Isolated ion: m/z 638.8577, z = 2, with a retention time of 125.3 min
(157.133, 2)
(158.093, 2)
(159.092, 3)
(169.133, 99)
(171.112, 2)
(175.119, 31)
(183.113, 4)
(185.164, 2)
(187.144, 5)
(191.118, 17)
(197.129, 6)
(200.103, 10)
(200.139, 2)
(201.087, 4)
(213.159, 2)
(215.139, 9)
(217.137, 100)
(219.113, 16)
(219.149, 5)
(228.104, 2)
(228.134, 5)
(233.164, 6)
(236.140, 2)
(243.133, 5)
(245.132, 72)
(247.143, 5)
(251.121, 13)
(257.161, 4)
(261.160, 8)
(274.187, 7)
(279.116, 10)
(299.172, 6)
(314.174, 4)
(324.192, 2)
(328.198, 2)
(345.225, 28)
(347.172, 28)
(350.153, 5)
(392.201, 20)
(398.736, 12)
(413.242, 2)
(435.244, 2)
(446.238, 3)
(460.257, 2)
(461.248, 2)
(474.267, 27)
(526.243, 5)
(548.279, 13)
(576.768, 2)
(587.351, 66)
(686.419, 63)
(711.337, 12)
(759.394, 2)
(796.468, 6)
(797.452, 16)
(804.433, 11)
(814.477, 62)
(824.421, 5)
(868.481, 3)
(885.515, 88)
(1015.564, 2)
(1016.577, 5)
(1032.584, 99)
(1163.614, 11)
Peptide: LMFAQVLEAVR
Match probability: 99%
Modifications: none
Monoisotopic mass: 1275.7009 Da
Error: -0.1 ppm
Share of listed intensity explained: 81%
Bond coverage: 10 of 10
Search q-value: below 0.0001
Order not fixed by the main ion series: none
Fragment matches: 217.137: a2, 1032.584: y9, 885.515: y8, 245.132: b2, 587.351: y5, 686.419: y6, 814.477: y7, 175.119: y1, 347.172: FAQ internal, 345.225: y3, 474.267: y4, 392.201: b3, 191.118: FA-28 internal, 797.452: y7-17, 219.113: FA internal, 251.121: MF-28 internal, 398.736: y7-18^2+, 1163.614: y10, 200.103: AQ internal, 279.116: MF internal, 215.139: LE-28 internal, 274.187: y2, 796.468: y7-18, 299.172: AQV internal, 350.153: MFA internal, 243.133: LE internal, 228.134: QV internal, 201.087: EA internal, 257.161: y2-17, 314.174: LEA internal, 446.238: FAQV internal, 868.481: y8-17, 200.139: QV-28 internal, 171.112: AV internal, 328.198: y3-17, 213.159: VL internal, 413.242: VLEA internal, 158.093: y1-17, 1015.564: y9-17, 185.164: VL-28 internal
Another precursor seems to contribute: VFTPEQAERDAATIAEIYSTQGR/4 at m/z 639.07, with 247.143: b2, 461.248: y4, 548.279: y5, 711.337: y6, 824.421: y7

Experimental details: The study's record names Alteromonas macleodii and Ruegeria pomeroyi DSS-3. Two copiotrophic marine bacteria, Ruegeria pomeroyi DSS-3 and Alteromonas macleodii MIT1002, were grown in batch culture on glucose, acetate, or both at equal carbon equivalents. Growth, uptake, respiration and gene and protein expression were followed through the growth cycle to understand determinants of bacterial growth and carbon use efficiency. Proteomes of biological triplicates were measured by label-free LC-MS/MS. Sample details: strain: DSS-3; material: cells; medium: acetate. The proteins were cleaved with trypsin. Mass spectrometer: Orbitrap Fusion.